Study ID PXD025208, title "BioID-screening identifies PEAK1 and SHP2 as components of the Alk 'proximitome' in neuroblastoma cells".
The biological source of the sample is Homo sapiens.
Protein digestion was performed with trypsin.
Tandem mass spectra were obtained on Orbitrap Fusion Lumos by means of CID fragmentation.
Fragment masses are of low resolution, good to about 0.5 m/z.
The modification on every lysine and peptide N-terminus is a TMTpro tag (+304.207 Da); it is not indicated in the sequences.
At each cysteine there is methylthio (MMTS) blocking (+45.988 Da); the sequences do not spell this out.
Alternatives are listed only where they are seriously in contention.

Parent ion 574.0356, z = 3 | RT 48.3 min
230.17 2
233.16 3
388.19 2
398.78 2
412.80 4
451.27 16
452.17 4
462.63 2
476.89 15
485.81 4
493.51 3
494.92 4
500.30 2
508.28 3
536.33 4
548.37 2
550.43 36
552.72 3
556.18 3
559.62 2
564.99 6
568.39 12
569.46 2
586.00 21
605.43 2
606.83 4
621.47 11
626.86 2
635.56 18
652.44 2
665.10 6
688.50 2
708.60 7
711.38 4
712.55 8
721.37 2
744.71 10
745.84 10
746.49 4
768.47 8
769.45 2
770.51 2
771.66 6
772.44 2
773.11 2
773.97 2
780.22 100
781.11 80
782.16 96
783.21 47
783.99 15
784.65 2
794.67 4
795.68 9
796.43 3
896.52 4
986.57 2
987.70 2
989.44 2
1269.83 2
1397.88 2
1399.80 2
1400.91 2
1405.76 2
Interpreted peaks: 451.27 y1 +K | 550.43 y2 +V | 621.47 y3 +A | 768.47 y4 +F | 896.52 y5 +Q | 665.10 y6^2 +K | 412.80 b2^2 +SK | 476.89 b3^2 +Q | 586.00 b5^2 +FA | 1269.83 b6 +V | 635.56 b6^2 | 796.43 a2 | 568.39 p-H2O^3 | 452.17 y1+i | 769.45 y4+i
Potential peptides:
* SKQFAVK (confidence 0.99)
Calculated mass: 1719.0865 Da; Cleavages seen: 6 of 6; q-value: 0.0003; Protein: Sorting nexin-1 (SNX1, Q13596); Residues: 178-184; Observed mass: 1719.085 Da; Order not shown by the fragments: none